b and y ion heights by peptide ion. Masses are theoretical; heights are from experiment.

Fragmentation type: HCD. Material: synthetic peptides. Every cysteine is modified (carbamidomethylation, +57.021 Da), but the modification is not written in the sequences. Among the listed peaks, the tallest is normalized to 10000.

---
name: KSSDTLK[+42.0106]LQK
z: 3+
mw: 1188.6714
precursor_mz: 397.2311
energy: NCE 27
mzs: [147.113, 194.631, 216.134, 275.171, 279.684, 303.166, 336.226, 388.255, 401.719, 418.193, 519.241, 558.361, 632.325, 671.445, 802.430, 915.515]
intensities: [2200, 300, 300, 1801, 700, 200, 500, 4600, 300, 2200, 4600, 10000, 1400, 1100, 900, 300]
ion: ["y1", "y3²⁺", "b2", "y2", "y4²⁺", "b3", "y5²⁺", "y3", "b7²⁺", "b4", "b5", "y4", "b6", "y5", "b7", "b8"]

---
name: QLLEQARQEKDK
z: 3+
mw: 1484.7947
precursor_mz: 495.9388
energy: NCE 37
mzs: [147.113, 242.150, 262.140, 355.234, 390.235, 402.222, 437.741, 484.270, 501.770, 519.277, 566.291, 612.838, 622.833, 647.336, 670.352, 679.375, 803.437, 874.474, 1002.533, 1131.575]
intensities: [5757, 909, 7271, 202, 1515, 505, 1818, 3738, 4949, 505, 9697, 303, 10000, 404, 2323, 1010, 505, 1818, 1010, 606]
ion: ["y1", "b2", "y2", "b3", "y3", "y6²⁺", "y7²⁺", "b8²⁺", "y8²⁺", "y4", "y9²⁺", "b10²⁺", "y10²⁺", "y5", "b11²⁺", "y11²⁺", "y6", "y7", "y8", "y9"]

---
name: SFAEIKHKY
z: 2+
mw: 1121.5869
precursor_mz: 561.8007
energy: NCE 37
mzs: [182.081, 235.108, 306.145, 310.176, 344.711, 435.187, 444.751, 447.235, 518.285, 548.271, 575.330, 688.414, 817.457, 888.494]
intensities: [3000, 10000, 3301, 3899, 300, 1500, 1600, 7300, 900, 300, 2500, 2200, 1801, 4800]
ion: ["y1", "b2", "b3", "y2", "y5²⁺", "b4", "y7²⁺", "y3", "y8²⁺", "b5", "y4", "y5", "y6", "y7"]

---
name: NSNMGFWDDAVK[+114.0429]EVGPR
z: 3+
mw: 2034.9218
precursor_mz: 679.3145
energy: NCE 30
mzs: [175.119, 202.082, 272.172, 316.125, 329.193, 400.225, 428.262, 447.166, 449.759, 485.277, 542.791, 557.304, 693.344, 766.878, 795.389, 799.442, 860.909, 898.510, 917.931, 961.447, 969.548, 1084.575, 1199.601, 1385.681]
intensities: [1100, 7002, 2300, 2800, 7998, 1899, 3201, 700, 1500, 800, 600, 7300, 3899, 2300, 4199, 10000, 2800, 4199, 1000, 900, 2500, 3000, 4800, 1801]
ion: ["y1", "b2", "y2", "b3", "y3", "y6²⁺", "y4", "b4", "y7²⁺", "y8²⁺", "y9²⁺", "y5", "y11²⁺", "y12²⁺", "y13²⁺", "y6", "y14²⁺", "y7", "y15²⁺", "y16²⁺", "y8", "y9", "y10", "y11"]

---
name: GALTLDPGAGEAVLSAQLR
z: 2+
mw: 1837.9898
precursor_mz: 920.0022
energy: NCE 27
mzs: [242.150, 288.203, 343.198, 416.262, 456.282, 487.299, 571.309, 574.331, 634.852, 668.361, 687.415, 692.365, 786.483, 796.420, 855.973, 857.520, 986.563, 1043.584, 1114.621, 1152.589, 1171.643, 1265.674, 1268.696, 1383.723, 1496.807, 1597.854]
intensities: [800, 100, 1600, 200, 400, 200, 700, 800, 3301, 100, 1000, 600, 300, 600, 200, 500, 400, 1600, 500, 300, 500, 200, 10000, 2700, 800, 200]
ion: ["b3", "y2", "b4", "y3", "b5", "y4", "b6", "y5", "y13²⁺", "b7", "y6", "y14²⁺", "y7", "b9", "y17²⁺", "y8", "y9", "y10", "y11", "b13", "y12", "b14", "y13", "y14", "y15", "y16"]

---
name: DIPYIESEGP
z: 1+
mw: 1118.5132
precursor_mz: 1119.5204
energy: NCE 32
mzs: [116.071, 173.092, 229.118, 302.135, 326.171, 389.167, 489.234, 518.209, 602.318, 631.293, 731.361, 818.393, 891.409, 947.436, 1004.494]
intensities: [2400, 4399, 2300, 900, 8198, 1500, 10000, 1100, 2600, 1100, 1200, 400, 4900, 400, 500]
ion: ["y1", "y2", "b2", "y3", "b3", "y4", "b4", "y5", "b5", "y6", "b6", "b7", "y8", "b8", "y9"]

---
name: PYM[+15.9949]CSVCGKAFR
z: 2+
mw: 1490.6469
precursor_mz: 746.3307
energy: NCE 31
mzs: [175.119, 261.123, 322.187, 393.224, 408.159, 521.319, 542.755, 568.189, 578.341, 616.273, 655.221, 697.804, 738.372, 754.290, 837.440, 924.472, 1084.503, 1231.538]
intensities: [3601, 6699, 1899, 3601, 4299, 700, 500, 900, 3701, 5498, 600, 3999, 10000, 500, 3701, 5898, 8901, 3301]
ion: ["y1", "b2", "y2", "y3", "b3", "y4", "y9²⁺", "b4", "y5", "y10²⁺", "b5", "y11²⁺", "y6", "b6", "y7", "y8", "y9", "y10"]

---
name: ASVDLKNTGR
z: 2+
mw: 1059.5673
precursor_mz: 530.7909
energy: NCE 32
mzs: [159.076, 175.119, 232.140, 258.145, 288.167, 333.188, 344.709, 373.172, 402.222, 447.231, 451.756, 486.256, 495.272, 575.326, 688.410, 803.437, 902.505, 989.537]
intensities: [2200, 500, 300, 300, 500, 1000, 2000, 2700, 3501, 6201, 3799, 800, 5200, 7798, 5200, 10000, 2500, 600]
ion: ["b2", "y1", "y2", "b3", "y5²⁺", "y3", "y6²⁺", "b4", "y7²⁺", "y4", "y8²⁺", "b5", "y9²⁺", "y5", "y6", "y7", "y8", "y9"]

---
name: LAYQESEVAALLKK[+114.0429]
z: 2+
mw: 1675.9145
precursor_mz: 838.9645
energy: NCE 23
mzs: [185.128, 261.156, 348.192, 389.251, 476.250, 502.335, 605.293, 615.419, 665.372, 686.456, 692.325, 746.904, 757.493, 856.561, 920.436, 985.604, 991.473, 1062.510, 1072.636, 1175.594, 1201.679, 1288.678, 1329.737]
intensities: [1700, 10000, 1801, 8398, 3201, 5098, 4500, 6001, 2600, 7998, 2100, 9902, 9800, 6699, 3601, 2800, 3000, 3201, 9600, 2800, 7900, 2200, 2500]
ion: ["b2", "y1", "b3", "y2", "b4", "y3", "b5", "y4", "y11²⁺", "y5", "b6", "y12²⁺", "y6", "y7", "b8", "y8", "b9", "b10", "y9", "b11", "y10", "b12", "y11"]